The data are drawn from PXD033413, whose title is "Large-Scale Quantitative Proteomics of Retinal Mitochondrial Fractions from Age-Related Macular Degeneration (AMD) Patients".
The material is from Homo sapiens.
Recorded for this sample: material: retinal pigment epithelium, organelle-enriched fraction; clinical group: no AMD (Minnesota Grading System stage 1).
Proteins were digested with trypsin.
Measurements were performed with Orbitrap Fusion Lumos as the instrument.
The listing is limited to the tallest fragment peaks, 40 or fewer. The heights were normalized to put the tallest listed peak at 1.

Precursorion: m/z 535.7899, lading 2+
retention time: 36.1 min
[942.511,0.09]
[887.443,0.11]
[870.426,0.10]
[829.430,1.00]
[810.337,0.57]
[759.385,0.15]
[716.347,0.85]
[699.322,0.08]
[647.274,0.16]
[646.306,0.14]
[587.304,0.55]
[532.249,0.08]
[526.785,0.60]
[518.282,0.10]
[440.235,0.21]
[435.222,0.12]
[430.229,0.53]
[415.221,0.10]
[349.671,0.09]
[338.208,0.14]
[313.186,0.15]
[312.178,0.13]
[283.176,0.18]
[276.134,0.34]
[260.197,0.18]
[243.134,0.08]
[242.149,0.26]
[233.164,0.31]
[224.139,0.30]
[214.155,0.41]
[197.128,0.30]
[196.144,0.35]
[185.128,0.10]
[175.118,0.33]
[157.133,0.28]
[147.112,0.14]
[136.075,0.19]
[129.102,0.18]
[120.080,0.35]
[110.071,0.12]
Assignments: 175.118 y1; 312.178 y2; 440.235 y3; 587.304 y4; 716.347 y5; 829.430 y6; 415.221 y6(2+); 942.511 y7; 242.149 b2; 699.322 y5-NH3; 349.671 y5-H2O(2+); 224.139 b2-H2O; 338.208 b3-NH3; 214.155 a2; 526.785 prec-H2O(2+); 243.134 int IE; 276.134 int FQ; 110.071 immonium H; 120.080 immonium F
Peptide: QLIEFQHR
Probability correct: 0.99
Modifications: none | Formula: C48H75N15O13 | Theoretical neutral mass: 1069.5669 Da | Error: -1.5 ppm | Intensity explained: 58% | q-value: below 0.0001 | Organism: Homo sapiens | Observed mass: 1069.565 Da